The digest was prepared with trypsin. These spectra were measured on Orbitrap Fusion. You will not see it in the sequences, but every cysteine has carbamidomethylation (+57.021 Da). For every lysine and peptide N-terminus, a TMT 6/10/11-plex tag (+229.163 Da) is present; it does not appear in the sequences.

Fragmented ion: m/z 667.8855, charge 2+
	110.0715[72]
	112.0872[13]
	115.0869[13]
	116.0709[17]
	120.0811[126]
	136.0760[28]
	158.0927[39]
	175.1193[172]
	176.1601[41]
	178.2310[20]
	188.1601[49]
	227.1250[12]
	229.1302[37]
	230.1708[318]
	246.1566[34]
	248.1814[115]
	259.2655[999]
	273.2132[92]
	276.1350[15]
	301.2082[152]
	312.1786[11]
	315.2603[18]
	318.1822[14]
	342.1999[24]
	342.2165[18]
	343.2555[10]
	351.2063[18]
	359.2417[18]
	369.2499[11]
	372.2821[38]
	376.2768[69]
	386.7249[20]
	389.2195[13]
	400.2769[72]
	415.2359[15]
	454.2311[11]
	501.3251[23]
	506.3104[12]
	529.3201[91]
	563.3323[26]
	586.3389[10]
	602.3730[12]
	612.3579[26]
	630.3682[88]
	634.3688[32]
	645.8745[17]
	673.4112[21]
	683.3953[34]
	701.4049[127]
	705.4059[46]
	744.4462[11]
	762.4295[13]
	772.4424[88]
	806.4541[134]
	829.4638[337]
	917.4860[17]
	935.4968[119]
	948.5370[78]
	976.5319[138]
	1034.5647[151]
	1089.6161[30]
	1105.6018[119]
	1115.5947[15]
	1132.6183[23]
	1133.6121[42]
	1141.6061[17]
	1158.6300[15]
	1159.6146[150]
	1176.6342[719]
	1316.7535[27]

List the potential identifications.
AVETAAGFLAR
Reliability: 0.99

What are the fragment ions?
112.09 (imm(R-NH3)), 120.08 (imm(F)), 158.09 (y1-NH3), 175.12 (y1), 229.13 (y2-NH3), 230.17 (cleaved tag), 246.16 (y2), 273.21 (a1), 276.14 (internal-AGF), 301.21 (b1), 318.18 (internal-GFL), 342.22 (y3-NH3), 359.24 (y3), 372.28 (a2), 389.22 (internal-AGFL), 400.28 (b2), 501.33 (a3), 506.31 (y4), 529.32 (b3), 563.33 (y5), 602.37 (a4), 612.36 (b4-H2O), 630.37 (b4), 634.37 (y6), 673.41 (a5), 683.40 (b5-H2O), 701.40 (b5), 705.41 (y7), 744.45 (a6), 772.44 (b6), 806.45 (y8), 829.46 (b7), 917.49 (y9-H2O), 935.50 (y9), 948.54 (a8), 976.53 (b8), 1034.56 (y10), 1089.62 (b9)

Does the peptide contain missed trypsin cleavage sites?
No, none.